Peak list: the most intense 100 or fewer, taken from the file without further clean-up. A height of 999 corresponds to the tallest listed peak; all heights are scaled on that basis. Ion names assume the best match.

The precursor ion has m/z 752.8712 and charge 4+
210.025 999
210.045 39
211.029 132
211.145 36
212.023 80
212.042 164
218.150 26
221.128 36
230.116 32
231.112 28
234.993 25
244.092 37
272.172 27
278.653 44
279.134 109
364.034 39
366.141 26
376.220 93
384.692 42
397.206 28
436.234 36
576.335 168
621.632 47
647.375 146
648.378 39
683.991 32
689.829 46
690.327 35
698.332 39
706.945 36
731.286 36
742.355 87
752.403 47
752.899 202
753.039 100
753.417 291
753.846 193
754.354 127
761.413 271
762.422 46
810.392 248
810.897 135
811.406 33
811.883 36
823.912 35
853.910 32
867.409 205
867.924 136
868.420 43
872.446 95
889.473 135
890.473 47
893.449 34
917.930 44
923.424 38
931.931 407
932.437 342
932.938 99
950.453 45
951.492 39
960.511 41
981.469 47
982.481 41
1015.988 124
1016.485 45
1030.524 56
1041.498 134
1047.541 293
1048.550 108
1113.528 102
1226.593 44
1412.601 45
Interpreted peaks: 218.150 -> y2, 376.220 -> y4, 576.335 -> y6, 647.375 -> y7, 761.413 -> y8, 889.473 -> y9, 960.511 -> y10, 1047.541 -> y11, 742.355 -> b6, 1041.498 -> b9, 689.829 -> b12 2+, 810.392 -> b14 2+, 867.409 -> b15 2+, 931.931 -> b16 2+, 621.632 -> b16 3+, 981.469 -> b17 2+, 872.446 -> y9-NH3, 436.234 -> y9-H2O 2+, 1030.524 -> y11-NH3, 923.424 -> b16-NH3 2+, 1015.988 -> b18-H2O 2+, 230.116 -> int. SAA, 244.092 -> int. NE, 648.378 -> y7 M+1, 690.327 -> b12 2+ M+1, 762.422 -> y8 M+1, 810.897 -> b14 2+ M+1, 811.406 -> b14 2+ M+2, 890.473 -> y9 M+1, 932.437 -> b16 2+ M+1, 932.938 -> b16 2+ M+2, 1016.485 -> b18-H2O 2+ M+1, 1048.550 -> y11 M+1
Match: RQAEQELADAHEQLNEVSAQNASISAAK
Reliability: 0.99
Close rivals: none found
Elemental formula: C123H202N40O48 | Calculated mass: 3007.4595 Da | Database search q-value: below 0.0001

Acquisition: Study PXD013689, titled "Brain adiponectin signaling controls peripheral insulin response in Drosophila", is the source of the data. The origin of the sample is Drosophila melanogaster. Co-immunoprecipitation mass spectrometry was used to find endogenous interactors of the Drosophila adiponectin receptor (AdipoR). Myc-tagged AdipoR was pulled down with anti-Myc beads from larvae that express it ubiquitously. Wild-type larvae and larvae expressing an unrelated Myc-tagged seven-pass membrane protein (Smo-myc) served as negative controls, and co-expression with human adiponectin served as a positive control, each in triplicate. Conditions of this sample: material: whole larvae lysate; extract: anti-Myc immunoprecipitation. Proteins were proteolysed with trypsin. The instrument was Q Exactive.